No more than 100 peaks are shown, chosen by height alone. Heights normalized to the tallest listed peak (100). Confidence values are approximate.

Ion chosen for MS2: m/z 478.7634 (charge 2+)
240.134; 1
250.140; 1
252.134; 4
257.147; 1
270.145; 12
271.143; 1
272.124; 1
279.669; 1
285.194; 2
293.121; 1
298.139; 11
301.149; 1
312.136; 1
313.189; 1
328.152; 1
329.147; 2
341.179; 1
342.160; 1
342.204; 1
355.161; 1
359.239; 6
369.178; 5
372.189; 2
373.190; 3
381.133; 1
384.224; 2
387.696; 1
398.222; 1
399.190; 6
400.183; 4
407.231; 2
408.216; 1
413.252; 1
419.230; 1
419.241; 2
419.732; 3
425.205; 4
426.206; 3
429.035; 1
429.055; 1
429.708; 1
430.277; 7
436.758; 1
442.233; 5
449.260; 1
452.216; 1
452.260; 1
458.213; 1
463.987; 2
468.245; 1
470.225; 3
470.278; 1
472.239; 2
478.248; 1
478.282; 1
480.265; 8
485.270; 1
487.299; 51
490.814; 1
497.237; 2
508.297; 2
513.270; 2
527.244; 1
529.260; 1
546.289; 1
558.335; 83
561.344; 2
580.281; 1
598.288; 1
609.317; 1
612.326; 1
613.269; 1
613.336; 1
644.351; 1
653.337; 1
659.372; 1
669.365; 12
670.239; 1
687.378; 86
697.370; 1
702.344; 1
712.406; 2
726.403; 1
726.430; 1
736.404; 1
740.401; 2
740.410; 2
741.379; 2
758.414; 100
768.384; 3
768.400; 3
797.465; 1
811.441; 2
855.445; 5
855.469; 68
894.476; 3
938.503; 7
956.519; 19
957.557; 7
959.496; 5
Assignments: y3 at 359.239, y4 at 430.277, y5 at 487.299, y6 at 558.335, y6²⁺ at 279.669, y7 at 687.378, y8 at 758.414, y9 at 855.469, b3 at 270.145, b4 at 399.190, b5 at 470.225, b6 at 527.244, b7 at 598.288, y4-NH3 at 413.252, y5-NH3 at 470.278, y7-H2O at 669.365, y8-H2O at 740.401, y9-H2O²⁺ at 419.230, b3-H2O at 252.134, b5-H2O at 452.216, a5 at 442.233, prec at 956.519, internal-AEA at 272.124, internal-PAE at 298.139, internal-AGAI at 313.189, internal-AEAG at 329.147, internal-PAEA at 369.178, internal-PAEAGA at 497.237
Proposed peptides: {"TPAEAGAIAR": "99%"}
Molecular formula: C40H69N13O14 | Monoisotopic mass: 955.5087 Da | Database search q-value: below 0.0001 | Taxon: Caulobacter vibrioides | Order taken from the database: I8-R10

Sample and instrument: Sample source (organism): Caulobacter vibrioides NA1000. Conditions of this sample: strain: NA1000; material: whole cells. Protease for the digest: trypsin. The peptides were measured on timsTOF Pro.